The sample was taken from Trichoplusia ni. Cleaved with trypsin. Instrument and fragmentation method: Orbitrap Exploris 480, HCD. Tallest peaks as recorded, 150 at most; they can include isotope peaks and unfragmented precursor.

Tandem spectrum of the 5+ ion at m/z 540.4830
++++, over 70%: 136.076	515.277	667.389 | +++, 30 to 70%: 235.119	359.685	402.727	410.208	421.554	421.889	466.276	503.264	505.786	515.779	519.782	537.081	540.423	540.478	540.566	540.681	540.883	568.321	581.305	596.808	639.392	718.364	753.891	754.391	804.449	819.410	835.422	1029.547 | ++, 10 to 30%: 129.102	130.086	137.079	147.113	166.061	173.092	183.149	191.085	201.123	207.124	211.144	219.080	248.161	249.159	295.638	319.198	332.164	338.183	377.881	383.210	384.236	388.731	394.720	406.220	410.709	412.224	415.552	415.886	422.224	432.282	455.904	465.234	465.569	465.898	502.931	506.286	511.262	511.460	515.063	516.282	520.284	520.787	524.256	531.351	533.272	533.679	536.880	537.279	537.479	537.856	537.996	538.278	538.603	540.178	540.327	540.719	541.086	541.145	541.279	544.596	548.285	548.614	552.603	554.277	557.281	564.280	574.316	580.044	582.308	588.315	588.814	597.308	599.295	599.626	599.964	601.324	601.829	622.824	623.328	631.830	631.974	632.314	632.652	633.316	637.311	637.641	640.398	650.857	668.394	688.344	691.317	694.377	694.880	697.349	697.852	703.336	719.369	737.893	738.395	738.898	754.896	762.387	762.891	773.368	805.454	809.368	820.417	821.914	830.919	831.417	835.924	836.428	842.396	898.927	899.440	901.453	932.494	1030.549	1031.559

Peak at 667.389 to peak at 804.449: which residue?
The peaks are 137.060 apart, matching histidine (H) with residue mass 137.059.

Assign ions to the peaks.
y_8^2 at 515.277; b_6 at 667.389; imm Y at 136.076; b_13^2 at 753.891; b_11^3 at 421.554; y_6 at 819.410; y_8^2 isotope at 515.779; b_9^2 at 519.782; y_4 at 581.305; y_5 at 718.364; b_13^2 isotope at 754.391; y_8 at 1029.547; int HP at 235.119; b_7 at 804.449; parent^5 isotope at 540.681; b_11^3 isotope at 421.889; b_14^2 at 835.422; y_3 at 466.276; y_9^2 at 596.808; parent-17^5 at 537.081; y_5^2 at 359.685; parent^5 2nd isotope at 540.883; b_7^2 at 402.727; b_5 at 568.321; b_13^3 isotope at 503.264; a_6 at 639.392; parent^5 at 540.478; y_6^2 at 410.208; y_1-18 at 129.102; b_12^2 at 697.349; a_5 at 540.327; parent-17^5 isotope at 537.279; b_6 isotope at 668.394; y_9^2 isotope at 597.308; b_11-18^2 isotope at 623.328; b_9^2 isotope at 520.284; b_14^2 isotope at 835.924; y_8^2 2nd isotope at 516.282; b_10^2 at 588.315; b_11-18^2 at 622.824; b_13^3 at 502.931; int LP-28 at 183.149; y_6 isotope at 820.417; int HP-28 at 207.124; b_12-18^2 at 688.344; y_5 isotope at 719.369; y_1 at 147.113; parent^5 3rd isotope at 541.086; b_13^2 2nd isotope at 754.896; y_12^2 isotope at 762.891; b_10^2 isotope at 588.814; parent-18^5 at 536.880; y_8 isotope at 1030.549; int SM at 219.080; b_12^2 isotope at 697.852; b_12^3 at 465.234; int LP at 211.144; y_13^2 at 830.919; b_14^3 at 557.281; y_15^3 at 632.314; b_11^3 2nd isotope at 422.224; b_11^2 at 631.830; b_7 isotope at 805.454; y_15^3 isotope at 632.652; a_6 isotope at 640.398; y_13-18^2 at 821.914; y_14^2 at 899.440; parent-17^5 2nd isotope at 537.479; y_6^2 isotope at 410.709; b_14^2 2nd isotope at 836.428; int SML at 332.164; b_3 at 384.236; y_4 isotope at 582.308; y_4-17 at 564.280; int SM-28 at 191.085; y_13^2 isotope at 831.417; y_7 at 932.494; y_12^2 at 762.387; b_9^2 2nd isotope at 520.787; b_12^3 isotope at 465.569; y_8 2nd isotope at 1031.559; imm Y isotope at 137.079; y_13^3 at 554.277; int PHHSML at 703.336; b_12^3 2nd isotope at 465.898; y_1-17 at 130.086

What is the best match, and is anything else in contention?
1. NRLPSVHPHHSMLYPLTHDYRK, probability 0.99

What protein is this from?
protein O-GlcNAc transferase (LOC113498372, A0A7E5W1N0), residues 528 to 549.

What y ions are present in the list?
y1, y3, y4, y5, y6, y7, y8, y9, y12, y13, y14 and y15.